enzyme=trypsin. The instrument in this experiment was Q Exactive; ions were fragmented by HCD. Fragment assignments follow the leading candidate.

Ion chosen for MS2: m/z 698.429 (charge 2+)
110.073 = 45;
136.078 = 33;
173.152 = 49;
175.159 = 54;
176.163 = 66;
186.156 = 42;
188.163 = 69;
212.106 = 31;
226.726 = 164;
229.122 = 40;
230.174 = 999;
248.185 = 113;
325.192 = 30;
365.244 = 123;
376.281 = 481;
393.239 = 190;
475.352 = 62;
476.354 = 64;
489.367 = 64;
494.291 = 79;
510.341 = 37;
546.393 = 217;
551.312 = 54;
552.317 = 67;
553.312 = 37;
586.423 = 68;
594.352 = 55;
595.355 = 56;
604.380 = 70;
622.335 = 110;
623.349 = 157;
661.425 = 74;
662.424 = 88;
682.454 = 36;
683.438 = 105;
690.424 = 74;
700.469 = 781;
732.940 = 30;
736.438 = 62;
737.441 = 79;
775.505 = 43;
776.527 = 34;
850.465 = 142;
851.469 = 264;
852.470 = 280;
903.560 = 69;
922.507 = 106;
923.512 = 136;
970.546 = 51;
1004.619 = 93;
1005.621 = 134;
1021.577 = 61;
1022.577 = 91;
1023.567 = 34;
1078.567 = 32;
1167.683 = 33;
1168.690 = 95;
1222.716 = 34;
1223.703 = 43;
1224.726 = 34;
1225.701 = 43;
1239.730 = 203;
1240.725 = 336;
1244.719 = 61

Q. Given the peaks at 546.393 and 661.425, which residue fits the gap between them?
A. They sit 115.032 apart, and that matches aspartate (D) (residue mass 115.027).

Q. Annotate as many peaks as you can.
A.
376.281 y_1
475.352 y_2
546.393 y_3
661.425 y_4
393.239 b_1
494.291 b_2
551.312 b_3
850.465 b_6
365.244 a_1
136.078 imm. Y
230.174 tag ion

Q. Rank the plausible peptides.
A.
* [TMT6plex]-YTGAIDAVK[TMT6plex] (very strong)